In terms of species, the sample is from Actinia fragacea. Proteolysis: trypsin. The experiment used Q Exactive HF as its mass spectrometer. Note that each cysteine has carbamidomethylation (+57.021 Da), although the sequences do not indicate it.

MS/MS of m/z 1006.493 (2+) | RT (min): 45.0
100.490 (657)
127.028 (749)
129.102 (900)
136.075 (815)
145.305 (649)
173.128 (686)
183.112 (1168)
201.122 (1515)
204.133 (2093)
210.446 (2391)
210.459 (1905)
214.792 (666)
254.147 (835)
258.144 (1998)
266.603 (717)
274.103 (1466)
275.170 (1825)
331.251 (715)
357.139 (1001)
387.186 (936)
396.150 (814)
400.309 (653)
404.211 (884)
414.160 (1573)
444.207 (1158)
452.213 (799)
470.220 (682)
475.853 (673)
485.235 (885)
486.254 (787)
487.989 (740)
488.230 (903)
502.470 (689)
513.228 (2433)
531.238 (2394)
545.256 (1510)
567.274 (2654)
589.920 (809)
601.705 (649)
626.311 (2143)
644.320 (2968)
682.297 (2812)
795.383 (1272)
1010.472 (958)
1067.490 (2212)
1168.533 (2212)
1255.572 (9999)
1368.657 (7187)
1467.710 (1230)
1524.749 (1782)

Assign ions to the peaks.
y1-H2O 129.102, imm Y 136.075, a2 173.128, b2-H2O 183.112, b2 201.122, y2 204.133, b3-H2O 254.147, y3-NH3 258.144, int. SAD 274.103, y3 275.170, b4 387.186, y4 404.211, int. SQID 444.207, b5-H2O 470.220, b5 488.230, b6 545.256, y5 567.274, b7-H2O 626.311, b7 644.320, y6 682.297, y7 795.383, y9 1010.472, y10 1067.490, y11 1168.533, y12 1255.572, y13 1368.657, y14 1467.710, y15 1524.749

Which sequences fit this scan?
ISADTGVISTGSQIDYEAGK (prob. 0.99)

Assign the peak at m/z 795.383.
The peak at m/z 795.383 is y7: the last 7 residues (IDYEAGK), charge 1+.

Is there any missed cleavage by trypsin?
Zero.

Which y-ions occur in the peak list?
y2, y3, y4, y5, y6, y7, y9, y10, y11, y12, y13, y14 and y15.